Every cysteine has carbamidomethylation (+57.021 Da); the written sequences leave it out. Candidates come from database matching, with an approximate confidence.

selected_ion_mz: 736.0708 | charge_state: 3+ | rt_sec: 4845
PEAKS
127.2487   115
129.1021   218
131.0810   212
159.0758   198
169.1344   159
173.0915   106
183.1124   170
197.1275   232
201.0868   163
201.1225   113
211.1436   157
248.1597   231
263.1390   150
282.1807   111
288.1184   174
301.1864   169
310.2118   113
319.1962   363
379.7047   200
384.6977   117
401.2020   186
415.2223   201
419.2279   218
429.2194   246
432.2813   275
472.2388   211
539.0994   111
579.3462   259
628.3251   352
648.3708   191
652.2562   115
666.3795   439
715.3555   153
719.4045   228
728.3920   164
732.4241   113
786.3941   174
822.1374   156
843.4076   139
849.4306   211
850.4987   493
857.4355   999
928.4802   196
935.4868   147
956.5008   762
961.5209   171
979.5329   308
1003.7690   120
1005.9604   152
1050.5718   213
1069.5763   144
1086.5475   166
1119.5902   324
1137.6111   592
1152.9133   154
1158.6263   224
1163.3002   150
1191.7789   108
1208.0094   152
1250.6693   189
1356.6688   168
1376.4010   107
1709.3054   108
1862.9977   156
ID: LDKDGVSAAVISAELASFLATK, probability 0.99
Mods: none | Molecular formula: C98H164N24O33 | Monoisotopic mass: 2205.1893 Da | Error: +0.6 ppm | Protein match: Phosphopentomutase (PGM2, Q96G03) | Location: 436-457 | Species: Homo sapiens | Order not shown by the fragments: L1-D4, G5-V6, L15-A16, T21-K22
Peak identities:
129.1021: y1-18
131.0810: internal SA-28
159.0758: internal SA
173.0915: internal AT
201.0868: internal AE
201.1225: a2
248.1597: y2
288.1184: internal SAE
301.1864: y3-18
319.1962: y3
384.6977: b8-18^2
401.2020: internal ISAE
419.2279: internal LASF
429.2194: b9^2
432.2813: y4
472.2388: b4
579.3462: y5
628.3251: b6
648.3708: y6-18
666.3795: y6
715.3555: b7
719.4045: y7-18
786.3941: b8
850.4987: y8
857.4355: b9
935.4868: b19-18^2
956.5008: b10
961.5209: y9-18
979.5329: y9
1050.5718: y10
1069.5763: b11
1119.5902: y11-18
1137.6111: y11

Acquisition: The biological material was derived from Homo sapiens. Conditions of this sample: clinical group: histologically normal; time: adult; material: B cells; extract: basic reversed-phase peptide fractionation; method: basic reversed-phase fractionation, LTQ Orbitrap Elite; fraction: 03. Fragmentation was carried out by HCD.